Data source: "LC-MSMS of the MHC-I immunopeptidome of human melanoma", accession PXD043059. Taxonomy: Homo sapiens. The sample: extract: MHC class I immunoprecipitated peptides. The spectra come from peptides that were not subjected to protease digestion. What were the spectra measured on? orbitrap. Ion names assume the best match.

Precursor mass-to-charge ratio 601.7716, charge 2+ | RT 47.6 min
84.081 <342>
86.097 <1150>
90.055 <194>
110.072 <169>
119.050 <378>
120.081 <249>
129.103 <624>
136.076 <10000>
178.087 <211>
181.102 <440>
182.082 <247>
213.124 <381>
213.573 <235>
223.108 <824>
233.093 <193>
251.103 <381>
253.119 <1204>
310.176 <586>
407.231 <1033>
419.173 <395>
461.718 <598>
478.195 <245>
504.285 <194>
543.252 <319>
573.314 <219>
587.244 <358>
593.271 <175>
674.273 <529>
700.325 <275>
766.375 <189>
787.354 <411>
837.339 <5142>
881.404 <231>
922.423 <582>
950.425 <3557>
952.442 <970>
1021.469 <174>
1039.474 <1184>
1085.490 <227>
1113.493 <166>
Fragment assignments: imm. L/I (86.097) | y1 (90.055) | imm. Y (136.076) | a2 (223.108) | b2-H2O (233.093) | b2 (251.103) | y2 (253.119) | b7++ (419.173) | b5 (593.271) | y6 (766.375) | b7 (837.339) | y7 (881.404) | b8 (950.425) | y8 (952.442) | y9-H2O (1021.469) | y9 (1039.474) | a9 (1085.490) | b9 (1113.493)
First choice: YSADREDLYA
ID confidence: very high
Other possibilities: -
Mods: none; Formula: C52H75N13O20; Explained intensity: 75%; Bond coverage: 8 of 9; From protein: Pre-mRNA-processing-splicing factor 8 (PRPF8, Q6P2Q9); Protein positions: 2326-2335; Residues the ladder does not order: E6-D7